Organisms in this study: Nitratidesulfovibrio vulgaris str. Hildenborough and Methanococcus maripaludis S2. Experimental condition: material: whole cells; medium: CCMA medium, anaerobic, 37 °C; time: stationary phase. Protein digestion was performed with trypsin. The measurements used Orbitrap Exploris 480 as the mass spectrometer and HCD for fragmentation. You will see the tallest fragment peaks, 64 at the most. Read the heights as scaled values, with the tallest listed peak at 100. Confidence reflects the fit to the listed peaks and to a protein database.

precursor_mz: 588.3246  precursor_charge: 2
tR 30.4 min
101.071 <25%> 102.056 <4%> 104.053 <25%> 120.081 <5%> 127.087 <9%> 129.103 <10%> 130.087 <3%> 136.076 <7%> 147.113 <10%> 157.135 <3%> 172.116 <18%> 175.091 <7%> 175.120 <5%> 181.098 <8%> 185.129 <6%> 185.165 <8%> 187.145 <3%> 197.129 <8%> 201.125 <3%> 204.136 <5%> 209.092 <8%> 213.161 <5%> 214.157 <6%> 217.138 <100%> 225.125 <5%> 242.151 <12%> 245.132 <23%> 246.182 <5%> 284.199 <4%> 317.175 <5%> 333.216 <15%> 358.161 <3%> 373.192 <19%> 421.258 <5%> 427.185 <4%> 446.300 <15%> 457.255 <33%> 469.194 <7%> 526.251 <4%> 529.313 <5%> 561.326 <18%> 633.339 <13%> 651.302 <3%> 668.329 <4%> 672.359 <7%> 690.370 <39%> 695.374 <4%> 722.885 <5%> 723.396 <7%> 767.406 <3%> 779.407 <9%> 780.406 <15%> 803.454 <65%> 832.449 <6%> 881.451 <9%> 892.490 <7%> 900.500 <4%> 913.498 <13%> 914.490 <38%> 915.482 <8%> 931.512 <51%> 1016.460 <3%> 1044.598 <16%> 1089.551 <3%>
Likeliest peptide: MLQIEDLSVK
Match probability: 0.99
PTMs: none
Mass error: +6.7 ppm
Share of listed intensity explained: 69%
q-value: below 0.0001
Protein match: ABC transporter ATP-binding protein (MMP1168, Q6LY25)
Species: Methanococcus maripaludis
Precursor neutral mass: 1174.635 Da
Peak assignments:
217.14: a2
803.45: y7
931.51: y8
690.37: y6
914.49: y8-NH3
457.26: y8-H2O^2
104.05: imm M
101.07: imm Q
245.13: b2
373.19: b3
561.33: y5
1044.60: y9
446.30: y4
333.22: y3
913.50: y8-H2O
242.15: int. LQ
129.10: y1-H2O
147.11: y1
672.36: y6-H2O
214.16: int. LQ-CO
246.18: y2
102.06: imm E
201.13: int. LS
358.16: int. IED
130.09: y1-NH3
Looks chimeric with: AMDYRPQPGLPDVFR (3+, m/z 587.97): y1 175.12, y3 421.26, y5 633.34, y8 900.50, b9 1016.46